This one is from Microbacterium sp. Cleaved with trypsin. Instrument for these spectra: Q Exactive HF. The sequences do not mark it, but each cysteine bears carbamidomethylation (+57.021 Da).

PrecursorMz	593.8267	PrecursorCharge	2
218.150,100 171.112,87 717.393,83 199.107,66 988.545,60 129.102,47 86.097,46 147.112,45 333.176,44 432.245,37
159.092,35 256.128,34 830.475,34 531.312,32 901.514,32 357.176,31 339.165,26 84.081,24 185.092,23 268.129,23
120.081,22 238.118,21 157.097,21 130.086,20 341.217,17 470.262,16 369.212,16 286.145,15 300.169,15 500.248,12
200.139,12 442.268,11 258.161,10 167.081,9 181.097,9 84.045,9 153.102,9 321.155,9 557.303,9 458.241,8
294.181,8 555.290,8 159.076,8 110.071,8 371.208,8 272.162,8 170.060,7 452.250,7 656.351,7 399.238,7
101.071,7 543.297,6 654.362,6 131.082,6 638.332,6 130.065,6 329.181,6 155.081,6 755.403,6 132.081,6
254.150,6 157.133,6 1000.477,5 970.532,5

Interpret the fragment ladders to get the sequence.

The precursor's neutral mass is 1185.639 Da, given m/z 593.8267 and charge 2+.

Start at 19.018 (water plus a proton) and follow the y series from the C-terminus:
y1 147.112: +128.094 = K
y2 218.150: +71.038 = A
y3 333.176: +115.026 = D
y4 432.245: +99.069 = V
y5 531.312: +99.067 = V
y6 717.393: +186.081 = W
y7 830.475: +113.082 = L/I
y8 901.514: +71.039 = A
y9 988.545: +87.031 = S
Step from the final y ion to the whole peptide (MH+): 198.10 = perhaps P + T (order unknown)

The b series goes from the N-terminus, and its starting value is a proton (1.007):
b2 199.107: +198.100 = perhaps P + T (order unknown)
b4 357.176: +158.069 = perhaps A + S, or G + T (order unknown)
b5 470.262: +113.086 = L/I
b7 755.403: +285.141 = perhaps E + R, or V + W (order unknown)

What the steps support is <gap 198.100>SALWVVDAK; they leave the rest open. Any L could be I.

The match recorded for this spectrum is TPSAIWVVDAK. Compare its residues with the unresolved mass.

198.100: TP, 198.100 by calculation
The whole peptide comes to 1185.639 Da, against 1185.639 measured.

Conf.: high
Assigned peaks:
84.081,imm(K-NH3)
86.097,imm(L/I)
129.102,y1-H2O
130.086,y1-NH3
131.082,int. SA-CO
147.112,y1
157.097,int. PS-CO
159.076,int. SA
159.092,imm(W)
167.081,int. PS-H2O
171.112,a2
181.097,b2-H2O
185.092,int. PS
199.107,b2
200.139,y2-H2O
218.150,y2
238.118,int. PSA-H2O
254.150,int. SAI-H2O
256.128,int. PSA
268.129,b3-H2O
272.162,int. SAI
300.169,int. IW
329.181,a4
333.176,y3
339.165,b4-H2O
357.176,b4
369.212,int. PSAI
371.208,int. AIW
399.238,int. IWV
432.245,y4
442.268,a5
452.250,b5-H2O
458.241,int. SAIW
470.262,b5
500.248,int. WVVD
531.312,y5
543.297,y10++
555.290,int. PSAIW
638.332,b6-H2O
654.362,int. PSAIWV
717.393,y6
755.403,b7
830.475,y7
901.514,y8
970.532,y9-H2O
988.545,y9